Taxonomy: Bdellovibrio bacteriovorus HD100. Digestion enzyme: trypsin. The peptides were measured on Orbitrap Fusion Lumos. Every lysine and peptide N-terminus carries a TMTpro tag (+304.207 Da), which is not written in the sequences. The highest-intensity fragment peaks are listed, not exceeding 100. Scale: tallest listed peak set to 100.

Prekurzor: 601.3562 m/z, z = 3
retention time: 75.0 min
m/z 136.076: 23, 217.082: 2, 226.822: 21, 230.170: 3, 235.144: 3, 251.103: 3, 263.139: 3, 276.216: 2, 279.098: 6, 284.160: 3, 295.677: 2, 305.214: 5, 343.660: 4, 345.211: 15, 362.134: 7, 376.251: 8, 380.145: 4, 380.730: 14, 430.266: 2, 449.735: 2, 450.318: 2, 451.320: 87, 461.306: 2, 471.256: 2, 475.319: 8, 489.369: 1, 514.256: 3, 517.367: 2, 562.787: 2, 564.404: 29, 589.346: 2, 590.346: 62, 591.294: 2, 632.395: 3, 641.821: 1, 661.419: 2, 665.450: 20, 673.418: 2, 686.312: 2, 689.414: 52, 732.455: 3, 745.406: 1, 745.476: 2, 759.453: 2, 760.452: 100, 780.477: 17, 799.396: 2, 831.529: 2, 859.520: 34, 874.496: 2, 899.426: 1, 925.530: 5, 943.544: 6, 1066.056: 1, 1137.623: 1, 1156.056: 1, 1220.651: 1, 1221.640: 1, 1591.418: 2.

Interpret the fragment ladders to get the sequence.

Neutral precursor mass: 1801.047 Da, from m/z 601.3562 at charge 3+.

The y series goes from the C-terminus, and its starting value is water plus a proton (19.018):
y1 451.320: +432.302 = K(+304.21)
y2 564.404: +113.084 = L/I
y3 665.450: +101.046 = T
y4 780.477: +115.027 = D
y5 943.544: +163.067 = Y
MH+ - last y ion: 858.51 = a gap (residues unknown)

b ions read from the N-terminal end; the starting point is a proton (1.007):
b1 376.251: +375.244 = A with the terminal +304.21
b2 475.319: +99.068 = V
b3 590.346: +115.027 = D
b4 689.414: +99.068 = V
b5 760.452: +71.038 = A
b6 859.520: +99.068 = V

matched_peptide = AVDVAVYDTIK; calculated_mass = 1801.048 Da. The steps do not tell L from I, so the letters chosen there are not shown by the ladders.

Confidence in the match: high, 99%
Labelled peaks: 136.076: immonium Y, 217.082: internal DT, 235.144: internal VY-CO, 251.103: internal YD-CO, 263.139: internal VY, 279.098: internal YD, 305.214: cleaved tag, 362.134: internal YDT-H2O, 376.251: b1, 380.145: internal YDT, 451.320: y1, 475.319: b2, 564.404: y2, 590.346: b3, 661.419: a4, 665.450: y3, 689.414: b4, 732.455: a5, 760.452: b5, 780.477: y4, 831.529: a6, 859.520: b6, 925.530: y5-H2O, 943.544: y5, 1220.651: b9-H2O